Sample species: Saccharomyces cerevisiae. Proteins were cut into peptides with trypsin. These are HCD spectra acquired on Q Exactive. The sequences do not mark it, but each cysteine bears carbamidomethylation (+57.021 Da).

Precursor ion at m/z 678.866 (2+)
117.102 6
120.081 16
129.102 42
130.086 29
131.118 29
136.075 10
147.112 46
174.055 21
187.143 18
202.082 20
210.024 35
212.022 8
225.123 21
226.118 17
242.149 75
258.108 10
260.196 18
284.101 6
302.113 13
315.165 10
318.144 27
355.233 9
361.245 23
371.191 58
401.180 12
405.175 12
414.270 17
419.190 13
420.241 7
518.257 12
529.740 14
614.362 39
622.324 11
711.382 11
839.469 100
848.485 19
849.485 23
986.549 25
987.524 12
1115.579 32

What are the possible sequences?
LQEFPQPVRDK
Probability: 0.99

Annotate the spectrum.
120.081 (F immonium), 129.102 (y1-H2O), 130.086 (y1-NH3), 147.112 (y1), 225.123 (b2-NH3), 226.118 (internal PQ), 242.149 (b2), 258.108 (internal QE), 371.191 (b3), 405.175 (internal QEF), 420.241 (y7++), 518.257 (b4), 614.362 (y5), 622.324 (y10++), 839.469 (y7), 986.549 (y8), 1115.579 (y9)

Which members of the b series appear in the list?
b2, b3 and b4.